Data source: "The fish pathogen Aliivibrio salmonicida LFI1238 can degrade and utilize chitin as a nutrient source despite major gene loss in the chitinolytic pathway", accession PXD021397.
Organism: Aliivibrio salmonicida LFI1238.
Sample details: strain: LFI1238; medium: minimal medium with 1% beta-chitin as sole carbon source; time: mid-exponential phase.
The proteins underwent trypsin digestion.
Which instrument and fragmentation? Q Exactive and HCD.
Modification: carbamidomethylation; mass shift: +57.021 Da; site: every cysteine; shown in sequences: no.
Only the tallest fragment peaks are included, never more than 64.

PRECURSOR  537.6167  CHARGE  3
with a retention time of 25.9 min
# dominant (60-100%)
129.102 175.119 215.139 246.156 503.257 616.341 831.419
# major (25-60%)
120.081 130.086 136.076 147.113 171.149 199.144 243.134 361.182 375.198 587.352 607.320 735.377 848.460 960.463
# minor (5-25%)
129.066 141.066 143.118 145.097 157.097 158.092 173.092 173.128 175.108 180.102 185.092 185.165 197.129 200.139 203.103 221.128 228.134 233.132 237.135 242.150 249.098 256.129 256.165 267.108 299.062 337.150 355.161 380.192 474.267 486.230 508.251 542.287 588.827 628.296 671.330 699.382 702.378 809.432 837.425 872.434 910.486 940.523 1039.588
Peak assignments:
b2 129.066
y1-NH3 158.092
y1 175.119
b3 242.150
y2 246.156
y3 375.198
int. LEH 380.192
y4-NH3 486.230
y4 503.257
b5 508.251
b6 607.320
y5 616.341
y6-CH4SO 699.382
b7 735.377
b8 848.460
y8-CH4SO 940.523
y9-CH4SO 1039.588
Suggested sequence: GALEHVQLM[+15.9949]IQEAR
Certainty: 0.99
Next best: none in contention
Modifications: oxidation on M9
Formula: C68H115N21O22S
Theoretical neutral mass: 1609.8246 Da
Precursor mass error: +2.3 ppm
Matched intensity: 33%
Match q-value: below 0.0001
Measured neutral mass: 1609.828 Da
Residues the ladder does not order: G1-A2, E4-H5